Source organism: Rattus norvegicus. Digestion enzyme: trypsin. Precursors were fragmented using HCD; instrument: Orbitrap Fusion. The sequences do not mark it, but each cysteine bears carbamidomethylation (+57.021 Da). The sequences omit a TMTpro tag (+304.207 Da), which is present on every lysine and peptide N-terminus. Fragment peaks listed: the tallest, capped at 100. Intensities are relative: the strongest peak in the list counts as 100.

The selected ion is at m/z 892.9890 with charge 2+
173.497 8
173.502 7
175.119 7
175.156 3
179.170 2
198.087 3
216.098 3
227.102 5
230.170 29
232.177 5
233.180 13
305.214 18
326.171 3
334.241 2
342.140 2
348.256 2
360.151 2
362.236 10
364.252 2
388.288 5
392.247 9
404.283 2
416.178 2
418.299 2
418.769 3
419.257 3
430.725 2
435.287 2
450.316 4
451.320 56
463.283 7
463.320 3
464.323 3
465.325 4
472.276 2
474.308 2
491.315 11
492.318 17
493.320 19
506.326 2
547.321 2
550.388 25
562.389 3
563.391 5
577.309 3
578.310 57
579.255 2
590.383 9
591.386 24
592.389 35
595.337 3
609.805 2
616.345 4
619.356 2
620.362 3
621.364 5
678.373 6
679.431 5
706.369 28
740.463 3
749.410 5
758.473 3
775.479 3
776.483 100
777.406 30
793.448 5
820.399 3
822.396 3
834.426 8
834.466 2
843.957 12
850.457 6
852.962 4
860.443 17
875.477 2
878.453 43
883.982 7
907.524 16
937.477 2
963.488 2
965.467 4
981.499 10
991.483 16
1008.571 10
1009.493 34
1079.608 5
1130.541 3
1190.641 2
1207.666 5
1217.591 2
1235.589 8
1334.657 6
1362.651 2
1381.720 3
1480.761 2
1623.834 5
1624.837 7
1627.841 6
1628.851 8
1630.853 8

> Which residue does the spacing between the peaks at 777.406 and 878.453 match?
They sit 101.047 apart, and that matches threonine (T) (residue mass 101.048).

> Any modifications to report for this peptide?
No, none.

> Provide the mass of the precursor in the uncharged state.
1783.963 Da; that is (m/z − 1.00728) times 2.

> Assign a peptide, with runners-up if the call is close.
1. GTDQATMPEVK (99%)

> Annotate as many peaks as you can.
ion	m/z
y1	451.320
y2	550.388
y3	679.431
y4	776.483
y5	907.524
y6	1008.571
y7	1079.608
y8	1207.666
b1	362.236
b2	463.283
b3	578.310
b4	706.369
b5	777.406
b6	878.453
b7	1009.493
b9	1235.589
b10	1334.657
y4-18	758.473
y8-17	1190.641
y8-18^2+	595.337
b6-18	860.443
b7-18	991.483
a1	334.241
a2	435.287
a4	678.373
a5	749.410
a6	850.457
a7	981.499
parent-18^2+	883.982
int PE	227.102
int PEV	326.171
int TDQA	416.178
cleaved tag	305.214

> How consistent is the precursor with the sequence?
From the calculated m/z, 892.9890, an error of 0.0 ppm follows.

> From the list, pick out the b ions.
b1, b2, b3, b4, b5, b6, b7, b9 and b10.